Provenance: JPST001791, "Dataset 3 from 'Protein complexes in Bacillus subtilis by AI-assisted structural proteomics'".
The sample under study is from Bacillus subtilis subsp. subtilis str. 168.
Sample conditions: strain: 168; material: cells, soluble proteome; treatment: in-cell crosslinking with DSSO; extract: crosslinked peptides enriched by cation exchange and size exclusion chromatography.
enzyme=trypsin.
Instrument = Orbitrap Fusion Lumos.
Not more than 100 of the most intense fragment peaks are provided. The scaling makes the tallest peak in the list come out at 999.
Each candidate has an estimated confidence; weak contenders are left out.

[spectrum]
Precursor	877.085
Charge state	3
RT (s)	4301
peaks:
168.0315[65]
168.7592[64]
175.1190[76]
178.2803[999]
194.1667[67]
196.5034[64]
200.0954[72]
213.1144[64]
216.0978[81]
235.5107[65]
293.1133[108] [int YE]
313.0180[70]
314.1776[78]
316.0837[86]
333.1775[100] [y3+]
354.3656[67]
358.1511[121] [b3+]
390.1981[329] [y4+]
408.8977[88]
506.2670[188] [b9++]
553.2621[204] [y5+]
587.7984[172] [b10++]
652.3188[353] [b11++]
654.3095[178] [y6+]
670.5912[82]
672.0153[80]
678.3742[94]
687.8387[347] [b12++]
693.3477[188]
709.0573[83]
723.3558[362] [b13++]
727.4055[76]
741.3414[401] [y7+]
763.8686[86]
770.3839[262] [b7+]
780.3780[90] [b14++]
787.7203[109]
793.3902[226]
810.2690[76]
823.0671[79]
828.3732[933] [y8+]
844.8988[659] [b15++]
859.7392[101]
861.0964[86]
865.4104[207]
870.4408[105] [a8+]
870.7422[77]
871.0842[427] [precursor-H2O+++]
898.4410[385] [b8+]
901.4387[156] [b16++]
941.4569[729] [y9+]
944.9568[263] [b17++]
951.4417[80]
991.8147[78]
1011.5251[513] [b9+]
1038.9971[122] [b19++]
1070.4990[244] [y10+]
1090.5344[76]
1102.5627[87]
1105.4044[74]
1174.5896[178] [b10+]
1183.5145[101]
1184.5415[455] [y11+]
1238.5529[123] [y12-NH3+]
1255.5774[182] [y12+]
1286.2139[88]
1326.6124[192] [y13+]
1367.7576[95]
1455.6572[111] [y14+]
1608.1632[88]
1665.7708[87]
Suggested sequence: GYHVEAIQLYEAANEISSTYGGEK (almost certain, 99%)
Modifications: none; Formula: C116H173N29O41; Calculated mass: 2628.2344 Da; Bond coverage: 16 of 23; Species: Bacillus subtilis; Precursor neutral mass: 2628.233 Da; Order taken from the database: G1-H3, V4-I7, G22-K24